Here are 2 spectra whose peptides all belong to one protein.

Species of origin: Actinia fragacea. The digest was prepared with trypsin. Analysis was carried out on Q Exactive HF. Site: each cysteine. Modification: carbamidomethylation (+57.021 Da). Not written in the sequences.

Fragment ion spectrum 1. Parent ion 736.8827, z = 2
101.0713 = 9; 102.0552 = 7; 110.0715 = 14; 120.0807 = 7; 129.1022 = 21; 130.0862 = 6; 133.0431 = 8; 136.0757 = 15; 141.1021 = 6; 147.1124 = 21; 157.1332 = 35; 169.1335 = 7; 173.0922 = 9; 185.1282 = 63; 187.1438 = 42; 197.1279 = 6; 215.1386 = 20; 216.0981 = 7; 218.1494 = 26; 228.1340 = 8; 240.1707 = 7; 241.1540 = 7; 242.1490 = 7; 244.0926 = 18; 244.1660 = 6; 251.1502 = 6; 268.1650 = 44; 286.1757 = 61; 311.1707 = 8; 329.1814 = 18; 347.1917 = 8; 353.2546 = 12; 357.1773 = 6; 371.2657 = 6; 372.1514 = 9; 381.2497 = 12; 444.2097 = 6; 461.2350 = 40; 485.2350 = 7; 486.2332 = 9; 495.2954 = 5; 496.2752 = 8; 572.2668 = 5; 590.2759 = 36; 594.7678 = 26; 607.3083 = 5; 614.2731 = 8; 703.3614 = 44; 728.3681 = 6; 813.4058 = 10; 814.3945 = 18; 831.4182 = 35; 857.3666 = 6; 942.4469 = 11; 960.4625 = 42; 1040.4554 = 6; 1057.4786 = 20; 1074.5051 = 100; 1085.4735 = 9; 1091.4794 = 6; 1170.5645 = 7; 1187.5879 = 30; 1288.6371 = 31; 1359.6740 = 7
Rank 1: LATLNEQLENEAK
P(correct): 99%
Labelled peaks:
101.0713,imm. Q
102.0552,imm. E
129.1022,y1-H2O
130.0862,y1-NH3
147.1124,y1
157.1332,a2
173.0922,internal AT
185.1282,b2
187.1438,internal TL-CO
197.1279,internal TL-H2O
215.1386,internal TL
216.0981,internal NE-CO
218.1494,y2
228.1340,internal LN
242.1490,internal QL
244.0926,internal NE
268.1650,b3-H2O
286.1757,b3
329.1814,y3-H2O
347.1917,y3
357.1773,internal LNE
372.1514,internal NEQ
381.2497,b4-H2O
444.2097,y4-NH3
461.2350,y4
485.2350,internal LNEQ
495.2954,b5-H2O
496.2752,b5-NH3
572.2668,y5-H2O
590.2759,y5
703.3614,y6
728.3681,p-NH3++
813.4058,y7-H2O
814.3945,y7-NH3
831.4182,y7
942.4469,y8-H2O
960.4625,y8
1057.4786,y9-NH3
1074.5051,y9
1170.5645,y10-NH3
1187.5879,y10
1288.6371,y11
1359.6740,y12

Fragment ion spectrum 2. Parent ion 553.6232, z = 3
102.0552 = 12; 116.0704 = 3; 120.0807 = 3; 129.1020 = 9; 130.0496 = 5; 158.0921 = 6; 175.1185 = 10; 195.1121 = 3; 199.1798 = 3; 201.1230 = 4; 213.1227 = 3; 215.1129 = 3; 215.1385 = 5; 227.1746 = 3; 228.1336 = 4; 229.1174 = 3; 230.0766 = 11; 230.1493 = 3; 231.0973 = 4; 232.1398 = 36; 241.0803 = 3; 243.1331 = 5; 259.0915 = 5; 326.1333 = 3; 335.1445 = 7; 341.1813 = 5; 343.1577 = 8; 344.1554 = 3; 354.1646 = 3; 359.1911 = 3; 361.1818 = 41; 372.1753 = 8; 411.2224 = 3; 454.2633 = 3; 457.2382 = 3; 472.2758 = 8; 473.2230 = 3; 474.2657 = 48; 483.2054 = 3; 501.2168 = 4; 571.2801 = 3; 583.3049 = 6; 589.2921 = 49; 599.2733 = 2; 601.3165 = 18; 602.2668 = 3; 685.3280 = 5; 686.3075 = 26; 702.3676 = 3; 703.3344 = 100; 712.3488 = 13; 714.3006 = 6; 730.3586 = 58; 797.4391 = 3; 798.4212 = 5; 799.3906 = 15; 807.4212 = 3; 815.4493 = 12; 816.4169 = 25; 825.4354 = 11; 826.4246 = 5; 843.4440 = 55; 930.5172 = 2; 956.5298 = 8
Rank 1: KTELEELLNDLEGR
P(correct): 99%
Labelled peaks:
102.0552,imm. E
158.0921,y1-NH3
175.1185,y1
199.1798,internal LL-CO
201.1230,internal DL-CO
213.1227,b2-NH3
215.1129,y2-NH3
215.1385,internal EL-CO
227.1746,internal LL
228.1336,internal LN
229.1174,internal DL
230.0766,internal ND
230.1493,b2
231.0973,internal TE
232.1398,y2
241.0803,internal EE-H2O
243.1331,internal EL
259.0915,internal EE
341.1813,b3-H2O
343.1577,internal LND
344.1554,y3-NH3
354.1646,internal ELE-H2O
359.1911,b3
361.1818,y3
372.1753,internal ELE
454.2633,b4-H2O
457.2382,y4-NH3
472.2758,b4
473.2230,internal TELE
474.2657,y4
501.2168,internal ELEE
571.2801,y5-H2O
583.3049,b5-H2O
589.2921,y5
601.3165,b5
685.3280,y6-H2O
686.3075,y6-NH3
702.3676,a6
703.3344,y6
712.3488,b6-H2O
730.3586,b6
799.3906,y7-NH3
815.4493,a7
816.4169,y7
825.4354,b7-H2O
826.4246,b7-NH3
843.4440,b7
956.5298,b8

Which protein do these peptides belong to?
Myosin-10-like (LOC116307794, A0A6P8J216, Actinia tenebrosa).